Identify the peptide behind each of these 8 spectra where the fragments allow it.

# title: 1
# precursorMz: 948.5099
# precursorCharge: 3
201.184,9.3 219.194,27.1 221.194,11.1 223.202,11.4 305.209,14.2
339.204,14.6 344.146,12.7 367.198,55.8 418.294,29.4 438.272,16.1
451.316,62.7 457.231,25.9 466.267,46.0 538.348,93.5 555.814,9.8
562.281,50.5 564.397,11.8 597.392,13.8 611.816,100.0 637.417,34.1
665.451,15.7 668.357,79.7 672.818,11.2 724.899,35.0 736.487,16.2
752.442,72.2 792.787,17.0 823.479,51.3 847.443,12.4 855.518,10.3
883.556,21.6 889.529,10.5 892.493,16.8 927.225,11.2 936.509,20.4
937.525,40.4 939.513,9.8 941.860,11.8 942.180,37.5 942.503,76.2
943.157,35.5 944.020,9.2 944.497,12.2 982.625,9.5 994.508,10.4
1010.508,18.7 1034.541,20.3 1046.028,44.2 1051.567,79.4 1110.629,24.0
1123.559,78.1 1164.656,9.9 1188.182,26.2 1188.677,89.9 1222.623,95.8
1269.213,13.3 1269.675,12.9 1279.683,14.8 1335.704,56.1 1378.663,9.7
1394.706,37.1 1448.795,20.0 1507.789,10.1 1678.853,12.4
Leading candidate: [iTRAQ8plex]-IQADDFQ[Deamidated]VLLDDINNADVSK[iTRAQ8plex] via the M+1 peak
Conf.: fairly confident
Chemical formula: C110[13C]14H200N30[15N]2O43
Fragment matches:
b8 1222.623
y2 538.348
y7 1051.567
b7 1123.559
precursor-NH3+++ 942.503
y4 752.442
y1 451.316
b9 1335.704
y5 823.479
y6 937.525
y10 1394.706
y3 637.417
b1 418.294
LLDD internal 457.231
y7-NH3 1034.541
b10 1448.795
y9 1279.683
LDD internal 344.146
b12 1678.853
b5 847.443
b6 994.508
y11 1507.789
y8 1164.656

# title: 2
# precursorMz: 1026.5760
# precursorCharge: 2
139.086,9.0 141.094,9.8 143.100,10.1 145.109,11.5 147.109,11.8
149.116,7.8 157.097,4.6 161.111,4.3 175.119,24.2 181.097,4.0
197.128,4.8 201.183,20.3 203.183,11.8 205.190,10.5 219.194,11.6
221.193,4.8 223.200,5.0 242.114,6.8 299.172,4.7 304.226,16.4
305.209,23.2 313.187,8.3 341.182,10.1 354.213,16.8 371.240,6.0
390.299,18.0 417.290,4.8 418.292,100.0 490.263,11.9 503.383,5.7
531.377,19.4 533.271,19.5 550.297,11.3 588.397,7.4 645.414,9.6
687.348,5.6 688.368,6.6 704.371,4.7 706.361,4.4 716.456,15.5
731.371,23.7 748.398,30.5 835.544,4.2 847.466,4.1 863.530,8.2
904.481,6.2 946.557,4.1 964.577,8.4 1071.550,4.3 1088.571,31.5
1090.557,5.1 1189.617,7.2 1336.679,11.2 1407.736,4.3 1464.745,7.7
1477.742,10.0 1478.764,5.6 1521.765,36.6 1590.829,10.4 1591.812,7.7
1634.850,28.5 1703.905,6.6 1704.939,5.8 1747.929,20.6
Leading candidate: [iTRAQ8plex]-LLGGAFTPSGVP[Oxidation]TYPVR
Conf.: doubtful
Runners-up: [iTRAQ8plex]-LLGGAFTPSGVPTYP[Oxidation]VR (doubtful)
Too few site-determining ions to place the modification firmly.
Fragment matches for the first candidate:
b1 418.292
y15 1521.765
y10 1088.571
y6 748.398
y16 1634.850
y1 175.119
y6-NH3 731.371
b2 531.377
a1 390.299
y3-NH3 354.213
b5 716.456
y12 1336.679
PSGV internal 341.182
b4 645.414
b7 964.577
b6 863.530
y14 1464.745
b3 588.397
y11 1189.617
PSG internal 242.114
y8 904.481
y3 371.240
a2 503.383
PV internal 197.128
LGGA internal 299.172
y13++ 704.371
GV internal 157.097
y10-NH3 1071.550
y13 1407.736
y7 847.466
b7-H2O 946.557

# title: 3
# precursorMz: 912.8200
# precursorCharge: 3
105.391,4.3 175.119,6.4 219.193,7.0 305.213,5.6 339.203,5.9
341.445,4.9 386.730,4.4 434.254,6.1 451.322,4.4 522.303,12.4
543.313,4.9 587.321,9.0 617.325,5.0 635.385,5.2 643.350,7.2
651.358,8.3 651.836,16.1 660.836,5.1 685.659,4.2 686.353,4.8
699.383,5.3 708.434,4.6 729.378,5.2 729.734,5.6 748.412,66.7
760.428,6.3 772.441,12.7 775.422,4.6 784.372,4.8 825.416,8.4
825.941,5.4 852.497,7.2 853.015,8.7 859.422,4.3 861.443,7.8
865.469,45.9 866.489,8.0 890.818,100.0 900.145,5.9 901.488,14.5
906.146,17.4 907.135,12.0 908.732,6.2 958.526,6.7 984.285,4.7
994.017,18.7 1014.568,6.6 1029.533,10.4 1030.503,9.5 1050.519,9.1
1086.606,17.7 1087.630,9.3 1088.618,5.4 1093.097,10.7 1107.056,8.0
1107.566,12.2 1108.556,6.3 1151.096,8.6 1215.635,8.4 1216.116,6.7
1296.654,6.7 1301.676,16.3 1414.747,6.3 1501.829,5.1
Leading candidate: [iTRAQ8plex]-ENSIPLQSM[Oxidation]ISEALEHLSFLR via the M+2 peak
Conf.: confident
Chemical formula: C113[13C]7H196N31[15N]O38S
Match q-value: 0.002
Fragment matches:
precursor-CH4SO+++ 890.818
b4 748.412
y17++ 994.017
b7 1086.606
precursor-H2O+++ 906.146
y11 1301.676
y7 901.488
y6 772.441
y4 522.303
b17++ iso1 1107.566
b16++ 1050.519
y20++ 1151.096
b17++ 1107.056
y8 1014.568
y1 175.119
y12 1414.747
b1 434.254
PLQ internal 339.203
tag ion 305.213
y12-NH3++ 699.383
y5 635.385
b3-H2O 617.325
y9++ 543.313
PLQSM[Oxidation]I internal 686.353
y6++ 386.730

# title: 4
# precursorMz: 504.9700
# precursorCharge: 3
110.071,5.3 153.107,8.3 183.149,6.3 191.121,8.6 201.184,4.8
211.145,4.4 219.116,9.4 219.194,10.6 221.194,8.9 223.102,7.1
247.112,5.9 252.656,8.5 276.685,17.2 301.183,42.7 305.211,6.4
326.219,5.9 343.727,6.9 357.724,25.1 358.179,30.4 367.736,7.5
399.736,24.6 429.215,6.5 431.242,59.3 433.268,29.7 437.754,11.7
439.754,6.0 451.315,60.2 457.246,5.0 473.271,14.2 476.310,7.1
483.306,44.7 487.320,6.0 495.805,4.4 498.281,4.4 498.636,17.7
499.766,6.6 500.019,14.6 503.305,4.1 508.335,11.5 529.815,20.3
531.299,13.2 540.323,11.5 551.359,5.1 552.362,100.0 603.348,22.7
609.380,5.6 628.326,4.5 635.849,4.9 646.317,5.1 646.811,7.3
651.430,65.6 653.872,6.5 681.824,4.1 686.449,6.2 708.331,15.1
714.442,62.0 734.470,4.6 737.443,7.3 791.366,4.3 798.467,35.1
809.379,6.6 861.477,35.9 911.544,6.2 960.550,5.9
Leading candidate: [iTRAQ8plex]-QAPIM[Oxidation]VTK[iTRAQ8plex] via the M+1 peak
Conf.: confident
Chemical formula: C53[13C]14H118N16[15N]2O18S
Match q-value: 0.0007
Fragment matches:
y2 552.362
y3 651.430
b4 714.442
y1 451.315
precursor-CH4SO+++ 483.306
b5 861.477
y4 798.467
PIM[Oxidation] internal 358.179
b1 433.268
y4++ 399.736
precursor-H2O+++ 498.636
y2++ 276.685
y7++ 540.323
M[Oxidation]V-CO internal 219.116
y4-CH4SO++ 367.736
a2 476.310
APIM[Oxidation] internal 429.215
tag ion 305.211
PI-CO internal 183.149
a4 686.449
y5 911.544
y3++ 326.219
M[Oxidation]V internal 247.112
b6 960.550
PIM[Oxidation]V internal 457.246
y4-CH4SO 734.470
PI internal 211.145

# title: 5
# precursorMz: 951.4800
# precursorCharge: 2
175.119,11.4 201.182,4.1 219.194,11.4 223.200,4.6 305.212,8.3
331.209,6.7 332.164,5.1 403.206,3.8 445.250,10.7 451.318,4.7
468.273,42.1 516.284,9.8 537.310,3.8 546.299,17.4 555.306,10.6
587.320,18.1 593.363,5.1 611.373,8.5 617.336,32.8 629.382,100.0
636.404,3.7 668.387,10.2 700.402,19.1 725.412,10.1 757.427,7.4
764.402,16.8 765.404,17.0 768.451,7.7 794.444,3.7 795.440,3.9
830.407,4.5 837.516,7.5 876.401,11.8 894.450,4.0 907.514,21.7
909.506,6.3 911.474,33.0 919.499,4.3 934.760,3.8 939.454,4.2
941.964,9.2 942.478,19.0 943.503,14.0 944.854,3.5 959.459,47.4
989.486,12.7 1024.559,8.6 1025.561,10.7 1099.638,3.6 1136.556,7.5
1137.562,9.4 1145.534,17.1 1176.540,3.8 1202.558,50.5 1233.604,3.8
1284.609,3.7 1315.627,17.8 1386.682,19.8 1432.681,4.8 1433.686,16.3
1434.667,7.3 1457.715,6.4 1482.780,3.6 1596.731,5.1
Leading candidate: LAM[Oxidation]LAALGWPASEVWDR
Conf.: confident
Chemical formula: C87H132N22O24S
Precursor error: -2.7 ppm
Fragment matches:
y10 1202.558
y8 959.459
y12 1386.682
b7 700.402
precursor-H2O++ 942.478
b6 587.320
y11 1315.627
y9 1145.534
b9 943.503
y1 175.119
b4 445.250
b5 516.284
b8 757.427
y13 1457.715
b3 332.164
b7-CH4SO 636.404

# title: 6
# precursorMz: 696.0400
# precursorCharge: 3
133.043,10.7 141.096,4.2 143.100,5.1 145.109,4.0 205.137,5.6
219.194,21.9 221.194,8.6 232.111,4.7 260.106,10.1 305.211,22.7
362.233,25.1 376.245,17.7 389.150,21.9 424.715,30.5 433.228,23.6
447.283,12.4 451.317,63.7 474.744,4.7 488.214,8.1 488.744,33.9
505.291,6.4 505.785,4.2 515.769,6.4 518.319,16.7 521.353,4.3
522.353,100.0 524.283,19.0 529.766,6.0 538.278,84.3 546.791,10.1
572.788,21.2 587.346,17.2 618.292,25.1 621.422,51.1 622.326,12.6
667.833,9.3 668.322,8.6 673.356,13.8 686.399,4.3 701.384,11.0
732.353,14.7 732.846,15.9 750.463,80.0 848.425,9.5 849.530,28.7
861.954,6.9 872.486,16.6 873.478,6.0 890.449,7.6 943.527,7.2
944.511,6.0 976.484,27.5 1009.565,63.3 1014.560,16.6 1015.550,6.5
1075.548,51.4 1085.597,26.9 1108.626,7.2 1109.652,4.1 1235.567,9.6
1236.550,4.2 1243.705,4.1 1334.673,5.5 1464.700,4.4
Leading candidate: [iTRAQ8plex]-GPQNM[Oxidation]QVC[Carbamidomethyl]VEVAK[iTRAQ8plex] via the M+2 peak
Conf.: confident
Chemical formula: C74[13C]14H150N24[15N]2O27S2
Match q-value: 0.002
Fragment matches:
y2 522.353
y4 750.463
y1 451.317
y6 1009.565
b7 1075.548
y3 621.422
y5 849.530
b6 976.484
b1 362.233
tag ion 305.211
C[Carbamidomethyl]VE internal 389.150
b3 587.346
b4 701.384
imm C(cam) 133.043
VC[Carbamidomethyl] internal 260.106
b8 1235.567
b5 848.425
VC[Carbamidomethyl]VE internal 488.214
y7 1108.626
y12++ 861.954
y6++ 505.291
b9 1334.673
VC[Carbamidomethyl]-CO internal 232.111

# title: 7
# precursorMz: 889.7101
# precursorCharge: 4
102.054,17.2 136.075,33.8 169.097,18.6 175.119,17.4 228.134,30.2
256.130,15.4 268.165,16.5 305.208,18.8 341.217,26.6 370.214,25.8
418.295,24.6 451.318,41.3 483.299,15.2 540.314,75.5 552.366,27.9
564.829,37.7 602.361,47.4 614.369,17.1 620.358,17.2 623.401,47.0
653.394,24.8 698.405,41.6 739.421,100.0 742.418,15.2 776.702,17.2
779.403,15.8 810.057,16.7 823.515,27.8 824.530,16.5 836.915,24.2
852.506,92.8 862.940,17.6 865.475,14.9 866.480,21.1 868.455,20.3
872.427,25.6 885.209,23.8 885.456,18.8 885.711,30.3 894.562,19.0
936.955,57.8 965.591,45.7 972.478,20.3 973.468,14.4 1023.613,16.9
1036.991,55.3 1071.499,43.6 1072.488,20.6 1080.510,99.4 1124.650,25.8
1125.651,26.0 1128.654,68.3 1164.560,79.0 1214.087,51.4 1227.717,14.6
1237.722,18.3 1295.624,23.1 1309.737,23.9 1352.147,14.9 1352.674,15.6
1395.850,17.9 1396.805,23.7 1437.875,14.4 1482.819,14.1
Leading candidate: [iTRAQ8plex]-LYAGGDRPFFEDAQ[Deamidated]AESPAVYLIHNVLTR via the M+1 peak
Conf.: fairly confident
Chemical formula: C155[13C]7H244N41[15N]O48
Fragment matches:
y6 739.421
b17++ 1080.510
y7 852.506
b19++ 1164.560
y9 1128.654
b14++ 936.955
b16++ 1036.991
b20++ 1214.087
y5 602.361
y8 965.591
b17-H2O++ 1071.499
y12++ 698.405
y9++ 564.829
imm Y 136.075
precursor-NH3++++ iso2 885.711
y6++ 370.214
b13++ 872.427
b1 418.295
b12++ 836.915
precursor-NH3++++ 885.209
b21++ 1295.624
b15++ 972.478
precursor-NH3++++ iso1 885.456
PA internal 169.097
y1 175.119
imm E 102.054
y10++ 614.369
PAV internal 268.165
b11++ 779.403
SPA internal 256.130
y8++ 483.299
b22++ 1352.147
y10 1227.717
y13 1482.819

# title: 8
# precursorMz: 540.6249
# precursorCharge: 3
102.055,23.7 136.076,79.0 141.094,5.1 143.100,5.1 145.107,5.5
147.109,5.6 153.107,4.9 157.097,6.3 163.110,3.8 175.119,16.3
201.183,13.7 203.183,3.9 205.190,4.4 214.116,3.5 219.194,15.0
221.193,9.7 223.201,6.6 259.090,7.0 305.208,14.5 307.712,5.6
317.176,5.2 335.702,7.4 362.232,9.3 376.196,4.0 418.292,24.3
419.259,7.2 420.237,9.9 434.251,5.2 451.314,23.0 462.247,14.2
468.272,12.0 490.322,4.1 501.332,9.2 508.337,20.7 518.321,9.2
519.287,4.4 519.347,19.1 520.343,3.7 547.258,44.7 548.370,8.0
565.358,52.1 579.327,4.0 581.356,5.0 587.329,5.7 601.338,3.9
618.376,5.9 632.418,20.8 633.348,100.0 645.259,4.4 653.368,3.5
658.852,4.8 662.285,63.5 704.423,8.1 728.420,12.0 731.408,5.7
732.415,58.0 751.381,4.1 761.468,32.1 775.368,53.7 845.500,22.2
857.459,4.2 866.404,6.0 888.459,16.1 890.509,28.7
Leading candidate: [iTRAQ8plex]-GGVDVILN[Deamidated]GNSNR
Conf.: confident
Chemical formula: C60[13C]7H114N21[15N]O24
Precursor error: -3.3 ppm
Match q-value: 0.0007
Fragment matches:
b4 633.348
y6 662.285
b5 732.415
y7 775.368
y5 547.258
b6 845.500
y1 175.119
y8 888.459
b1 362.232
b3 518.321
a5 704.423
b2 419.259
GV internal 157.097
y6-NH3 645.259
a3 490.322
y3 376.196

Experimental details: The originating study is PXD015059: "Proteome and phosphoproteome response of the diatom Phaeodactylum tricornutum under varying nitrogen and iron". Material from Phaeodactylum tricornutum was analysed. Digest: trypsin. The mass spectrometer was LTQ Orbitrap Velos.